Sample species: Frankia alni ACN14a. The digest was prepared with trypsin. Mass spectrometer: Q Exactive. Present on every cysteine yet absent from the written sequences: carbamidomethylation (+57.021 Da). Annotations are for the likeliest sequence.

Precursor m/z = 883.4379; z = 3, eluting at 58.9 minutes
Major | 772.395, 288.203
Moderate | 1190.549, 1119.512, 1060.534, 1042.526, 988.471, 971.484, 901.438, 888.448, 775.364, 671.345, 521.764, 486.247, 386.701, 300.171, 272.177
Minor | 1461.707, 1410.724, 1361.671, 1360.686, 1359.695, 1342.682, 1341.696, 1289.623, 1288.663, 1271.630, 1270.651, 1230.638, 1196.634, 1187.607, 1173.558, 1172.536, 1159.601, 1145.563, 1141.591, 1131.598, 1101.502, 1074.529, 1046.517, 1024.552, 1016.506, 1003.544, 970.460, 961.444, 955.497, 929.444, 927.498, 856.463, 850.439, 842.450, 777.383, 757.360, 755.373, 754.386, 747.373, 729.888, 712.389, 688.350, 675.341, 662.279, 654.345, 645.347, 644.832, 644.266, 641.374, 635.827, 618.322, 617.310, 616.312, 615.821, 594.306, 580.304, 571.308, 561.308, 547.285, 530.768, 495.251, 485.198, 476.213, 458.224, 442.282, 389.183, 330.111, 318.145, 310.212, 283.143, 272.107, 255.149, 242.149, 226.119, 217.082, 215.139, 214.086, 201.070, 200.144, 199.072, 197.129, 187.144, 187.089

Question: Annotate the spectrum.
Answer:
288.203  y2+ +LR
547.285  y5+ +GSD
618.322  y6+ +A
675.341  y7+ +G
772.395  y8+ +P
386.701  y8++
901.438  y9+ +E
988.471  y10+ +S
1119.512  y11+ +M
1190.549  y12+ +A
1289.623  y13+ +V
1461.707  y15+ +TA
1016.506  y21++
300.171  b2+ +WL
617.310  b5+ +PGY
688.350  b6+ +A
961.444  b9+ +SGE
1074.529  b10+ +I
1187.607  b11+ +I
1288.663  b12+ +T
1359.695  b13+ +A
754.386  y8-H2O+
755.373  y8-NH3+
970.460  y10-H2O+
1101.502  y11-H2O+
1172.536  y12-H2O+
757.360  b7-H2O+
1270.651  b12-H2O+
1341.696  b13-H2O+
272.177  a2+
187.144  int IT-CO
197.129  int IT-H2O
199.072  int SE-H2O
215.139  int IT
217.082  int SE
226.119  int PGA
242.149  int AVA
283.143  int PGAG
318.145  int PGY
389.183  int PGYA
476.213  int PGYAS
485.198  int PGAGSD

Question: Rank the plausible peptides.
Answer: WLPGYASGEIITAVAMSEPGAGSDLR
How sure: confident, 99%

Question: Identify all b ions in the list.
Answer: b2, b5, b6, b9, b10, b11, b12 and b13.

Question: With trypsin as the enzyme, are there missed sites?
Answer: None present.

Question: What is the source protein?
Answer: Acyl-CoA dehydrogenase, long-chain specific (LCAD) (FRAAL2362, Q0RN78), residues 111 to 136.

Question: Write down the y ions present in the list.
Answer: y2, y5, y6, y7, y8, y9, y10, y11, y12, y13, y15 and y21.